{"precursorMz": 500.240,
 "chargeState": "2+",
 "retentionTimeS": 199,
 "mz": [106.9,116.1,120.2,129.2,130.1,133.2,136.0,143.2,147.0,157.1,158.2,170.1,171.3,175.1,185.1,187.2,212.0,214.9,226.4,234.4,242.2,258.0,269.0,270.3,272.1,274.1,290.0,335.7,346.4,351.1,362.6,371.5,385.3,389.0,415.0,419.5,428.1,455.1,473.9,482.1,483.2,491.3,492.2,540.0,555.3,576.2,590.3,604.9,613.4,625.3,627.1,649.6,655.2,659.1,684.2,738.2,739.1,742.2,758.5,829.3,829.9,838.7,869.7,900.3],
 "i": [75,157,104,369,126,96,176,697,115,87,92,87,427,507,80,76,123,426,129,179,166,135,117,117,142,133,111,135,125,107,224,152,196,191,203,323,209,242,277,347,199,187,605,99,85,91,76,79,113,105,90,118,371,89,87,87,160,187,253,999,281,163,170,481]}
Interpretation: VASSYSTER (0.99)
PTMs: none
Measured neutral mass: 998.465 Da
Peaks accounted for:
  829.3 y7
  143.2 a2
  492.2 y4
  175.1 y1
  900.3 y8
  171.3 b2
  655.2 y5
  742.2 y6
  491.3 prec-H2O²⁺
  136.0 imm(Y)
  258.0 b3
  157.1 y1-H2O

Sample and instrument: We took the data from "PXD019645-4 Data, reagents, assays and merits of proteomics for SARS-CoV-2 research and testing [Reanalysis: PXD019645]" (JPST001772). enzyme=trypsin. Acquisition instrument: Orbitrap Fusion Lumos. Fragment masses are of low resolution, good to about 0.5 m/z.